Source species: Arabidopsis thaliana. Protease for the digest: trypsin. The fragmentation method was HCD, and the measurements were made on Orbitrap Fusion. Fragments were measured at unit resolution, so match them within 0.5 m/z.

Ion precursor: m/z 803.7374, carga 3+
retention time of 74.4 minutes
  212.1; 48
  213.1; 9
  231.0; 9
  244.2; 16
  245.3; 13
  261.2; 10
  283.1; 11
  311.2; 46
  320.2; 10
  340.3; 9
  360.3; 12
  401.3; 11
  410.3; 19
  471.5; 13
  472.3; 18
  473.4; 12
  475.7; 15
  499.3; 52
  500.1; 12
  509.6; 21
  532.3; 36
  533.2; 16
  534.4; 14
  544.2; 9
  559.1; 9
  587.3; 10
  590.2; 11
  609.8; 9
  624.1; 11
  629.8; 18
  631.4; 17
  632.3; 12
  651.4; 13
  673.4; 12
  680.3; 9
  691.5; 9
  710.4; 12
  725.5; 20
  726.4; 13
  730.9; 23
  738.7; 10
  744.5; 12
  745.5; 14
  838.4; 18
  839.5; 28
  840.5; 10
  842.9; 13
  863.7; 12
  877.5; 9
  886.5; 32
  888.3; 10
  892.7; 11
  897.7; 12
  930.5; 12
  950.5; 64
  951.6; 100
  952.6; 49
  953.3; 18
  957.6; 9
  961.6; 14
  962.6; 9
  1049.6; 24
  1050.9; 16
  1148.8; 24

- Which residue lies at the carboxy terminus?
  Lysine [K].

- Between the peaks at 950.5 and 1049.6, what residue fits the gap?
  The gap is 99.1, which matches valine (V), residue mass 99.1.

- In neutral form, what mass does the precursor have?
  Applying (m/z − 1.00728) × 3 yields 2408.190 Da.

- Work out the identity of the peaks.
  499.3 b4, 500.1 b4 isotope, 631.4 b11²⁺, 651.4 y5, 725.5 b6, 838.4 b7, 950.5 y8, 951.6 b8, 952.6 b8 isotope, 1049.6 y9

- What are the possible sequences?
  HDFVPELIPNVVVPSDM(ox)DELK
Confidence: 99%

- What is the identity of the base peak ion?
  The peak at m/z 951.6 is b8: the first 8 residues (HDFVPELI), charge 1+.

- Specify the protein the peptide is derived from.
  ATP-dependent RNA helicase DEAH11, chloroplastic (At4g01020, P0CE10), residues 156 to 176; the same sequence is also encoded elsewhere (other genes: 2).

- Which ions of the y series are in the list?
  y5, y8 and y9.

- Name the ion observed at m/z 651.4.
  Identity of m/z 651.4: y5 - the last 5 residues (MDELK), charge 1+.